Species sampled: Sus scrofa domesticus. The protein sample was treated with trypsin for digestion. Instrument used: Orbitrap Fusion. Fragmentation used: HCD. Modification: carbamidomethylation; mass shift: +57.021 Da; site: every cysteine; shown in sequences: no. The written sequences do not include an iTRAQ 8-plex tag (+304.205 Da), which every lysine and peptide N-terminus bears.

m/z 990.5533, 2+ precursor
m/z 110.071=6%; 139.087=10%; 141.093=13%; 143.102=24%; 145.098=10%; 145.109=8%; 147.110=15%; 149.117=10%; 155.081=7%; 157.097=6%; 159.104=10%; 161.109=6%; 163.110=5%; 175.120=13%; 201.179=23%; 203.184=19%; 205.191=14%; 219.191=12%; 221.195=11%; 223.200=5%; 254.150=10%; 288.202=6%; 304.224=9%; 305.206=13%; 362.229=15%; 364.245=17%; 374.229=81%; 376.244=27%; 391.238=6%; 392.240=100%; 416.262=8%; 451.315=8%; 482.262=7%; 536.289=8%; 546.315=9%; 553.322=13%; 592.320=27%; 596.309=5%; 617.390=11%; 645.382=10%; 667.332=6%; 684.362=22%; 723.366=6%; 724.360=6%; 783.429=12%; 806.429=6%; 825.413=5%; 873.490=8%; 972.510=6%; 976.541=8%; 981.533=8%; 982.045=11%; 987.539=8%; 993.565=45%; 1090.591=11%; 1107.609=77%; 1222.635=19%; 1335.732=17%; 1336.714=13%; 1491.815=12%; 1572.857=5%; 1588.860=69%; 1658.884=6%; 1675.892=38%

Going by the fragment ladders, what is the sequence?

The precursor ion (m/z 990.5533, charge 2+) has a neutral mass of 1979.092 Da.

y-ion ladder, read starting at the C-terminus, from H2O plus a proton (19.018):
y1 175.120: +156.102 = R
y2 288.202: +113.082 = L/I
y3 416.262: +128.060 = Q
y4 553.322: +137.060 = H
y5 684.362: +131.040 = M
y6 783.429: +99.067 = V
y8 993.565: +210.136 = a gap (could be L/I + P, in either order)
y9 1107.609: +114.044 = N
y10 1222.635: +115.026 = D
y11 1335.732: +113.097 = L/I
y? 1491.815: +156.083 = a gap (could be R, or G + V, in either order)
y? 1588.860: +97.045 = P
Intact peptide (MH+) less the final y ion: 391.24 = S with the terminal +304.21

b series from the N-terminal end, starting value H+ (1.007):
b1 392.240: +391.233 = S with the terminal +304.21
b3 546.315: +154.075 = a gap (could be G + P, in either order)
b4 645.382: +99.067 = V
b6 873.490: +228.108 = a gap (could be D + L/I, or E + V, or M + P, in either order)
b7 987.539: +114.049 = N

Given the precursor mass, the b ion at 546.315 and the y ion at 1491.815 break bonds that are 57.02 apart: G

Together the steps give SPGVLDN[210.136]VMHQLR, with each open stretch written as its mass. L stands for leucine or isoleucine, which have the same mass.

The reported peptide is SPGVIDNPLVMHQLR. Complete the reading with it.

PL weighs 210.137, for the gap of 210.136.
The whole peptide comes to 1979.093 Da, against 1979.092 measured.

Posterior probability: 0.99
Identified fragments:
  110.071 Imm-H
  155.081 internal PG
  157.097 internal GV
  175.120 y1
  254.150 internal PGV
  288.202 y2
  364.245 a1
  392.240 b1
  416.262 y3
  482.262 internal PGVID
  536.289 y4-NH3
  546.315 b3
  553.322 y4
  617.390 a4
  645.382 b4
  667.332 y5-NH3
  684.362 y5
  783.429 y6
  873.490 b6
  976.541 y8-NH3
  981.533 precursor-H2O²⁺
  982.045 precursor-NH3²⁺
  987.539 b7
  993.565 y8
  1090.591 y9-NH3
  1107.609 y9
  1222.635 y10
  1335.732 y11
  1491.815 y13
  1588.860 y14
  1675.892 b13-NH3